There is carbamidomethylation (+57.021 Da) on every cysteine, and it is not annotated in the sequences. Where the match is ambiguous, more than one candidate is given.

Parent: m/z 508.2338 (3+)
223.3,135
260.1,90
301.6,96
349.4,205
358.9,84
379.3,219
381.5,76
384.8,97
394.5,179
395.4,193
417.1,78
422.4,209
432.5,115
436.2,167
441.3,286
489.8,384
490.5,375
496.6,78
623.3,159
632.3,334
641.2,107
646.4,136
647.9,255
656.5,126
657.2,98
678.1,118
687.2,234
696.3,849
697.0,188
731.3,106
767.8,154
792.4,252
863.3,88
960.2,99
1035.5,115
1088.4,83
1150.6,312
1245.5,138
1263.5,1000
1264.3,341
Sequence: DLGDFEDADDGLKL - 0.90
Chemical formula: C65H99N15O27
Calculated monoisotopic mass: 1521.6835 Da
Matched intensity: 53%
Explained peaks:
260.1 → y2
731.3 → y7
647.9 → y12^2
792.4 → b7
863.3 → b8
432.5 → b8^2
489.8 → b9^2
1150.6 → b11
1263.5 → b12
632.3 → b12^2
696.3 → b13^2
1245.5 → b12-H2O
623.3 → b12-H2O^2
1264.3 → b12 isotope

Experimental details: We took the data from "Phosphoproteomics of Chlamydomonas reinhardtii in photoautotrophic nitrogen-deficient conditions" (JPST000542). Experimental condition: organism: Chlamydomonas reinhardtii; material: cells; genotype: tar1-1 mutant; medium: photoautotrophic, nitrogen-deficient, air with 5% CO2. Proteins were cut into peptides with trypsin. Which instrument? LTQ Orbitrap. Fragments were measured at unit resolution, so match them within 0.5 m/z.